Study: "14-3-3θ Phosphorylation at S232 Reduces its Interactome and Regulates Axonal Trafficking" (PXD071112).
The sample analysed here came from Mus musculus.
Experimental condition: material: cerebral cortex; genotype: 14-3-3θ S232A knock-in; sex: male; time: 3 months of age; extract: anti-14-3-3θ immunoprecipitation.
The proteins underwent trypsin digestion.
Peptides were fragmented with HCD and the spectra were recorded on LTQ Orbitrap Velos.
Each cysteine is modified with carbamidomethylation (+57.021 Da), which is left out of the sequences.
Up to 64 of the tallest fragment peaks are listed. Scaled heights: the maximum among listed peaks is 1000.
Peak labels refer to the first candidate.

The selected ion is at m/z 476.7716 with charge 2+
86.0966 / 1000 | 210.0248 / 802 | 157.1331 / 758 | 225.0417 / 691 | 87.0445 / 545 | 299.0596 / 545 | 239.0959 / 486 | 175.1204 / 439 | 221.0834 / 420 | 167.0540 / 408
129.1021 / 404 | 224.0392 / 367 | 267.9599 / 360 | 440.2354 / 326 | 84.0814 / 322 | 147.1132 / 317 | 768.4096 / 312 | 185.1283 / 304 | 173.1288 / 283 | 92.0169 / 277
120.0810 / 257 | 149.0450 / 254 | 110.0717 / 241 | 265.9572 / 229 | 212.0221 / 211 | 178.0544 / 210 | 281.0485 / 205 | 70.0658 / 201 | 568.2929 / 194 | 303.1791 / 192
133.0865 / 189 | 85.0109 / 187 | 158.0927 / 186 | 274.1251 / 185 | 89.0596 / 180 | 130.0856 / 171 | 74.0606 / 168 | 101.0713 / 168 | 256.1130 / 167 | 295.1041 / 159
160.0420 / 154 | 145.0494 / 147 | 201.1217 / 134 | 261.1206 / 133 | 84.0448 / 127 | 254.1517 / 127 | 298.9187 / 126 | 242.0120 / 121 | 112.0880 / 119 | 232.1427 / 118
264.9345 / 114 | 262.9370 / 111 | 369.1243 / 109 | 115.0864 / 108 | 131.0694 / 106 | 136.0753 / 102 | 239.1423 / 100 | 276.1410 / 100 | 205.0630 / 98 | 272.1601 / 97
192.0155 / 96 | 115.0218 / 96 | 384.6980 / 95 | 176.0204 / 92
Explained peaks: y1 at 175.12, y2 at 232.14, y3 at 303.18, y4 at 440.24, y5 at 568.29, y7 at 768.41, b2 at 185.13, b3 at 272.16, y1-NH3 at 158.09, y5-NH3++ at 276.14, b3-H2O at 254.15, a2 at 157.13, Q-NH3 immonium at 84.04, L/I immonium at 86.10, Q immonium at 101.07, H immonium at 110.07, R-NH3 immonium at 112.09
Peptide candidates:
* ALSLQHAGR [secure, 99%]
Molecular formula: C40H69N15O12; Calculated mass: 951.5250 Da; Error: +3.8 ppm; Share of listed intensity explained: 30%; Precursor neutral mass: 951.529 Da; Residues whose order the peaks leave open: A1-L2